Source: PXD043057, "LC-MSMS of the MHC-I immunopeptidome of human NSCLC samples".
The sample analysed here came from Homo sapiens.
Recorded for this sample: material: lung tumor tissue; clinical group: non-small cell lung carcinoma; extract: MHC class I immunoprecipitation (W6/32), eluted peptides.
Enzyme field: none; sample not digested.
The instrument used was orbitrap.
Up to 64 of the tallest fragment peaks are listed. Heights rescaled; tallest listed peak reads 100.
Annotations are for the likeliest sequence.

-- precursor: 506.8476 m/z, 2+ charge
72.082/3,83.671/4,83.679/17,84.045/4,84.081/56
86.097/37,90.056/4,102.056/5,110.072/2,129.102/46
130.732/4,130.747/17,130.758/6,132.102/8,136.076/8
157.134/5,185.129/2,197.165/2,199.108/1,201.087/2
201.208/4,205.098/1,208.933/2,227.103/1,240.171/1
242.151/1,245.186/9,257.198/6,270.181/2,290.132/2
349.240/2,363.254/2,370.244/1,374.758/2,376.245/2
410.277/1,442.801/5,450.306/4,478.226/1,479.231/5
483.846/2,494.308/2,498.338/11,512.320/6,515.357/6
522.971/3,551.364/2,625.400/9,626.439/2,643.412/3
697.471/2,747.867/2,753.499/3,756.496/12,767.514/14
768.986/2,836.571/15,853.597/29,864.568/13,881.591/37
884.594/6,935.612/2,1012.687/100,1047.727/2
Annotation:
84.045,immonium Q-17
84.081,immonium K-17
86.097,immonium L/I
132.102,y1
240.171,b2-17
245.186,y2
257.198,b2
349.240,b6^2
370.244,y7-17^2
376.245,b7-17^2
442.801,y8^2
498.338,b4
515.357,y5
626.439,b5
643.412,y6
697.471,b6
756.496,y7
853.597,a8
864.568,b8-17
881.591,b8
884.594,y8
1012.687,precursor
Best match: KKLQKAALL, 99%
Modifications: none | Calculated monoisotopic mass: 1011.6805 Da | Error: +0.2 ppm | Cleavages seen: 8 of 8 | Observed mass: 1011.681 Da | Order not fixed by the main ion series: none